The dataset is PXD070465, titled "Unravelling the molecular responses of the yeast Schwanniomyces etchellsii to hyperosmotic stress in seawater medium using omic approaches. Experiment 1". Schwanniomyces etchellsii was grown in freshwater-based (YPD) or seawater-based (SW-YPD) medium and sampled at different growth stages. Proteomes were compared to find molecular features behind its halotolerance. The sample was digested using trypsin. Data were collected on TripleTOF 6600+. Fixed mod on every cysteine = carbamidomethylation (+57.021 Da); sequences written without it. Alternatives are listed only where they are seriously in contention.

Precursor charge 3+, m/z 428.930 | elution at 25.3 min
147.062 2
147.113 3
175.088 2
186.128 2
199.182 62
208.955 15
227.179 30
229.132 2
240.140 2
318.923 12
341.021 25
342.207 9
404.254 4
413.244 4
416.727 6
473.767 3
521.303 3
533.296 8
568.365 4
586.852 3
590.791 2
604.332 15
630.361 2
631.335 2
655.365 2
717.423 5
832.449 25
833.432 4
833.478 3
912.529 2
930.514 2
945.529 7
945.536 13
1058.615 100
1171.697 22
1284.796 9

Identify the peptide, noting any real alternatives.
LILLDLAEEKK
Conf.: 99%
Runners-up: none

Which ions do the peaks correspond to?
147.11  y1
404.25  y3
533.30  y4
604.33  y5
717.42  y6
832.45  y7
416.73  y7 2+
945.53  y8
1058.62  y9
1171.70  y10
227.18  b2
568.37  b5
521.30  y9-NH3 2+
199.18  a2
342.21  internal LLD
413.24  internal LDLA

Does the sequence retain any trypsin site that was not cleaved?
n = 1; after K10.

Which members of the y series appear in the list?
y1, y3, y4, y5, y6, y7, y8, y9 and y10.

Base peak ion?
The ion y9 gives the peak at m/z 1058.615; it corresponds to the last 9 residues (LLDLAEEKK), charge 1+.

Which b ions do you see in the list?
b2 and b5.